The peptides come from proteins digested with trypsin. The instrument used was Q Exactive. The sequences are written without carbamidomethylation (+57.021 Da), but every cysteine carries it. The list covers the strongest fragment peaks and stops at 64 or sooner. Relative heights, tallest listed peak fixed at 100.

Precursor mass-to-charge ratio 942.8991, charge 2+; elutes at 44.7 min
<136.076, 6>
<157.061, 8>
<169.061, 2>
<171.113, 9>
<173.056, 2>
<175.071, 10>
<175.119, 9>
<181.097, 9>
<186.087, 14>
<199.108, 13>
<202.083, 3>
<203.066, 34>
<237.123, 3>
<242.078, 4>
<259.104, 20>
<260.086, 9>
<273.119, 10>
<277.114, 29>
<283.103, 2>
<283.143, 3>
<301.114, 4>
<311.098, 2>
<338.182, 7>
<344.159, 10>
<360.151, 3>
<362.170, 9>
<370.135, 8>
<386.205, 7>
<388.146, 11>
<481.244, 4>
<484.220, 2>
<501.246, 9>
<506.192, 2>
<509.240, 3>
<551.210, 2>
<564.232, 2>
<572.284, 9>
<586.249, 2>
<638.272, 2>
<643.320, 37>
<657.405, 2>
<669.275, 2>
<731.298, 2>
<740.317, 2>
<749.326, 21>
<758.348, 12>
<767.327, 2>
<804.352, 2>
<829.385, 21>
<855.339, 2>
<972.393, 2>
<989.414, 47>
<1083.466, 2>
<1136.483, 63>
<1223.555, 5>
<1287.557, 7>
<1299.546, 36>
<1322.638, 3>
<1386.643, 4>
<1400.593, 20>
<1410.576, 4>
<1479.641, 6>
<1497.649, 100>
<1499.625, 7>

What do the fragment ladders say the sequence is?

Charge 2+ and m/z 942.8991 put the neutral mass of the precursor at 1883.784 Da.

Series: y; read from: C-terminus; start: water plus a proton (19.018):
y1 175.119: +156.101 = R
y2 338.182: +163.063 = Y
y3 501.246: +163.064 = Y
y4 572.284: +71.038 = A
y5 643.320: +71.036 = A
y6 758.348: +115.028 = D
y7 829.385: +71.037 = A
y8 989.414: +160.029 = C(+57.02)
y9 1136.483: +147.069 = F
y10 1299.546: +163.063 = Y
y11 1400.593: +101.047 = T
y12 1497.649: +97.056 = P
Mass difference, last y ion to MH+: 387.14 = a stretch of undetermined residues

b series | from N-terminus | start H+ (1.007):
b2 203.066: +202.059 = a gap that fits A + M, or D + S (order open)
b3 260.086: +57.020 = G
b4 388.146: +128.060 = Q
b6 586.249: +198.103 = a gap that fits P + T (order open)

Combined: [202.059 Da]GQPTYFCADAAYYR. These steps give only the mass of each gap.

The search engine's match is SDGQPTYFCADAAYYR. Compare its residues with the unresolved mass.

202.059: SD, 202.059 by calculation
Peptide mass: 1883.778 Da (calculated).

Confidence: 0.99
Assigned peaks: 1497.65 (y12), 1136.48 (y9), 989.41 (y8), 643.32 (y5), 1299.55 (y10), 203.07 (b2), 749.33 (y12++), 829.39 (y7), 1400.59 (y11), 186.09 (int(GQ)), 199.11 (int(PT)), 758.35 (y6), 388.15 (b4), 344.16 (int(PTY-H2O)), 175.07 (a2), 181.10 (int(PT-H2O)), 501.25 (y3), 171.11 (int(PT-CO)), 572.28 (y4), 175.12 (y1), 362.17 (int(PTY)), 260.09 (b3), 370.14 (b4-H2O), 338.18 (y2), 136.08 (Imm-Y), 1479.64 (y12-H2O), 242.08 (b3-H2O), 301.11 (int(DGQ)), 360.15 (a4), 509.24 (int(PTYF)), 740.32 (y12-H2O++), 731.30 (b7-H2O), 804.35 (y13-H2O++), 173.06 (int(DG)), 586.25 (b6), 484.22 (y3-NH3), 972.39 (y8-NH3), 669.28 (int(PTYFC))